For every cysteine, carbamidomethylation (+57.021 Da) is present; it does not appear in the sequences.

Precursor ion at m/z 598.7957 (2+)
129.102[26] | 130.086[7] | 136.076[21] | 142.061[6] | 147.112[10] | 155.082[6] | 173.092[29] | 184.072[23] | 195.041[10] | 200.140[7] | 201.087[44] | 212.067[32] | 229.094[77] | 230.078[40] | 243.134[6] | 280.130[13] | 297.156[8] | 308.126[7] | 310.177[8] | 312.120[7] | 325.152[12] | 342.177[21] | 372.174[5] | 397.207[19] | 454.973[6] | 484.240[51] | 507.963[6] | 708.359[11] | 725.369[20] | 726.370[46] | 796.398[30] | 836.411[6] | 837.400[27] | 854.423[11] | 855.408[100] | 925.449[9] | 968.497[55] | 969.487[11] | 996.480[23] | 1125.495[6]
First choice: NNIEQ[+0.9840]ISSYK
Probability correct: 99%
Modified residues: deamidation on Q5
Elemental formula: C51H81N13O20
Monoisotopic mass: 1195.5721 Da
Error: +4.0 ppm
Explained intensity: 62%
Observed mass: 1195.577 Da
Fragment annotation:
129.102[26] y(1)-H2O | 130.086[7] y(1)-NH3 | 136.076[21] immonium Y | 142.061[6] n/a | 147.112[10] y(1) | 155.082[6] n/a | 173.092[29] n/a | 184.072[23] n/a | 195.041[10] n/a | 200.140[7] n/a | 201.087[44] n/a | 212.067[32] b(2)-NH3 | 229.094[77] b(2) | 230.078[40] n/a | 243.134[6] internal IE | 280.130[13] n/a | 297.156[8] n/a | 308.126[7] n/a | 310.177[8] y(2) | 312.120[7] n/a | 325.152[12] b(3)-NH3 | 342.177[21] b(3) | 372.174[5] internal IEQ[+0.9840] | 397.207[19] y(3) | 454.973[6] n/a | 484.240[51] y(4) | 507.963[6] n/a | 708.359[11] y(6)-H2O | 725.369[20] n/a | 726.370[46] y(6) | 796.398[30] n/a | 836.411[6] n/a | 837.400[27] y(7)-H2O | 854.423[11] n/a | 855.408[100] y(7) | 925.449[9] n/a | 968.497[55] y(8) | 969.487[11] n/a | 996.480[23] n/a | 1125.495[6] n/a

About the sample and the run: The sample was prepared from Homo sapiens. MS/MS fragmentation: HCD.